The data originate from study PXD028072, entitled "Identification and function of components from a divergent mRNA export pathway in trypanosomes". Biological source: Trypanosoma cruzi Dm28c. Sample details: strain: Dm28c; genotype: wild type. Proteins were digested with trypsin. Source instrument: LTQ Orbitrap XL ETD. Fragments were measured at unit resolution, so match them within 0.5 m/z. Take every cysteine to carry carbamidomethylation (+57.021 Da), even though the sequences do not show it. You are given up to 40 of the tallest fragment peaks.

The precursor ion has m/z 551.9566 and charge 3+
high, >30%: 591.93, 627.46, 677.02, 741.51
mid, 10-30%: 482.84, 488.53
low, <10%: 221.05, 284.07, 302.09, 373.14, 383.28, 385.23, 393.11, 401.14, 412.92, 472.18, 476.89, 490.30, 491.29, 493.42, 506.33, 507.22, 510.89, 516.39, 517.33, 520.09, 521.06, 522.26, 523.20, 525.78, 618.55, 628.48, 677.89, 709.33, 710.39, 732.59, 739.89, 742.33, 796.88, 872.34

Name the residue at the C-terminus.
Arginine, symbol R.

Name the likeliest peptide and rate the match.
ATEVANSSLASTHPIR [0.99]

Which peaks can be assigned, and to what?
b3-H2O at 284.07 | b3 at 302.09 | y3 at 385.23 | b4 at 401.14 | b5 at 472.18 | y9 2+ at 491.29 | b11 2+ at 516.39 | y10-H2O 2+ at 525.78 | y11 2+ at 591.93 | y12 2+ at 627.46 | y13 2+ at 677.02 | y6 at 710.39 | y14 2+ at 741.51

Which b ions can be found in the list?
b3, b4, b5 and b11.